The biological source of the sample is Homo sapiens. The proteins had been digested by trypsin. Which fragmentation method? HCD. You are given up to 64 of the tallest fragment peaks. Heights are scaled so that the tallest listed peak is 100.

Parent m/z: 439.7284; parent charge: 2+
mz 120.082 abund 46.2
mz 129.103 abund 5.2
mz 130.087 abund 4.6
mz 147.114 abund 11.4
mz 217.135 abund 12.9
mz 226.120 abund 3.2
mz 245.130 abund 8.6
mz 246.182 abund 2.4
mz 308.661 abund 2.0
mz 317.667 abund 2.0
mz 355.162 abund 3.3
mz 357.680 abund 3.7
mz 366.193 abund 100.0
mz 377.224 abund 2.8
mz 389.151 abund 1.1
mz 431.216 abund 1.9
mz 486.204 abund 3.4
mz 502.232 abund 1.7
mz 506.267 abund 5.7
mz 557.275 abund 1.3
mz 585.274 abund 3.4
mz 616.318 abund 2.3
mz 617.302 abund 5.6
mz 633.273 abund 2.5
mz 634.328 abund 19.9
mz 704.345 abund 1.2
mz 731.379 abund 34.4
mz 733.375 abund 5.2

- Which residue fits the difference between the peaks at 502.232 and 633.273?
  The gap comes to 131.041. The residue that fits is methionine (M), residue mass 131.040.

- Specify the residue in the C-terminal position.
  K = lysine.

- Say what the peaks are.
  147.11: y1
246.18: y2
377.22: y3
506.27: y4
634.33: y5
317.67: y5 2+
731.38: y6
366.19: y6 2+
245.13: b2
502.23: b4
633.27: b5
129.10: y1-H2O
130.09: y1-NH3
616.32: y5-H2O
617.30: y5-NH3
308.66: y5-H2O 2+
357.68: y6-NH3 2+
217.14: a2
431.22: precursor-NH3 2+
226.12: internal-PQ
355.16: internal-PQE
389.15: internal-QEM
486.20: internal-PQEM
585.27: internal-PQEMV
120.08: immonium F

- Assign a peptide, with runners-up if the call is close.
  FPQEMVK - 0.99